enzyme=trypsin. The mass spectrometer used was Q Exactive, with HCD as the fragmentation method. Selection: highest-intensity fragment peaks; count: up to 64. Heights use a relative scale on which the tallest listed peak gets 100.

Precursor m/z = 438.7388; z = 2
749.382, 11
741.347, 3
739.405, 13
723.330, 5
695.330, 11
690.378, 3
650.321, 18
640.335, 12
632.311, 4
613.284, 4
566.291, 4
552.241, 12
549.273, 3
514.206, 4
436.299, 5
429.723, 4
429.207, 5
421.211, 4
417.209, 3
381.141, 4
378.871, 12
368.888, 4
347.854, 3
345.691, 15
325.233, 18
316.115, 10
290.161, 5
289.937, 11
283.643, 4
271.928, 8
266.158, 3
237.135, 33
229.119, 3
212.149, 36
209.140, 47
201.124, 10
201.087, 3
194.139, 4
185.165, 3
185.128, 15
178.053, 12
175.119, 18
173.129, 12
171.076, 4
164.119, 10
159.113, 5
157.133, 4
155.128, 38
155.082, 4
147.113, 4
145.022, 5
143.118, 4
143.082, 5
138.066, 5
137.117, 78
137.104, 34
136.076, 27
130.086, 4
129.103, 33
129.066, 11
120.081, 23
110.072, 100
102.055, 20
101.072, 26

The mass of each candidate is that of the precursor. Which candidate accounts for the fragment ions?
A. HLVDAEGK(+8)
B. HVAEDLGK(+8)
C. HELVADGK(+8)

Final answer: B, HVAEDLGK(+8). b and y ions matched to peaks: 3 for A, 7 for B and 3 for C.

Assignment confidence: 0.99
Explained peaks: 102.055 immonium E, 110.072 immonium H, 137.117 y1-H2O, 155.128 y1, 194.139 y2-H2O, 209.140 a2, 212.149 y2, 237.135 b2, 290.161 b3-H2O, 316.115 internal AED, 325.233 y3, 552.241 b5, 640.335 y6, 739.405 y7